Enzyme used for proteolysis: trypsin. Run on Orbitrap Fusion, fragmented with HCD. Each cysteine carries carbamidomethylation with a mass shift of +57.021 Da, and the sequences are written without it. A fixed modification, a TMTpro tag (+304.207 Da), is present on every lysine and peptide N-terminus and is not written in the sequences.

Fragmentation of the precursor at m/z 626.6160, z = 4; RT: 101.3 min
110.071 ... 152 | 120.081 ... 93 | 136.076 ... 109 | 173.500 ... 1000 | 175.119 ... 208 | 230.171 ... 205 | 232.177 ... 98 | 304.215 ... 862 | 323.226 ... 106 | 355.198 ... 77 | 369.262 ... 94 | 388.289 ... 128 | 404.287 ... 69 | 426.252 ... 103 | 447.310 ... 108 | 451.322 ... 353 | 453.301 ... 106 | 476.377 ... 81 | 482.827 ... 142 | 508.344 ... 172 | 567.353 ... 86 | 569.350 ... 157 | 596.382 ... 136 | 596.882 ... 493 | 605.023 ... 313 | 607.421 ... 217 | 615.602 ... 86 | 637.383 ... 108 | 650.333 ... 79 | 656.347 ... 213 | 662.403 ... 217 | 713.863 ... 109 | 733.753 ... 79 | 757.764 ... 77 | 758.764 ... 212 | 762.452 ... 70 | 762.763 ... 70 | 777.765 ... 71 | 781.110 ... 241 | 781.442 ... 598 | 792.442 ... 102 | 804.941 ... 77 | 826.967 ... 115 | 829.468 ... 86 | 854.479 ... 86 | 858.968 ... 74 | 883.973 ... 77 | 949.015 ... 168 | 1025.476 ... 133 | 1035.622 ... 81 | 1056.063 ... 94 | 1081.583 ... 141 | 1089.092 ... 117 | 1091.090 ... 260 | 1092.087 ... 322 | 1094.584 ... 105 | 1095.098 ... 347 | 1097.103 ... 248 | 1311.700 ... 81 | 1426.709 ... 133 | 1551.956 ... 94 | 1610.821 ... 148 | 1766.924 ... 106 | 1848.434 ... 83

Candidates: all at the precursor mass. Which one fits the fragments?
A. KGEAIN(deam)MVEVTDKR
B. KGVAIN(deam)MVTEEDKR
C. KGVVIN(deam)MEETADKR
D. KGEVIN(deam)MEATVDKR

KGVAIN(deam)MVTEEDKR (B). Count of matched b and y ions: 7 for A, 19 for B, 9 for C and 7 for D.

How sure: 0.99
Assignments:
mz,ion
175.119,y1
304.215,y2(2+)
369.262,b1(2+)
426.252,y4(2+)
447.310,b3(2+)
482.827,b4(2+)
596.882,b6(2+)
607.421,y2
656.347,y8(2+)
662.403,b7(2+)
713.863,y9(2+)
762.452,b9(2+)
883.973,y13(2+)
949.015,b12(2+)
1081.583,y6
1311.700,y8
1426.709,y9
1610.821,y11
1766.924,y13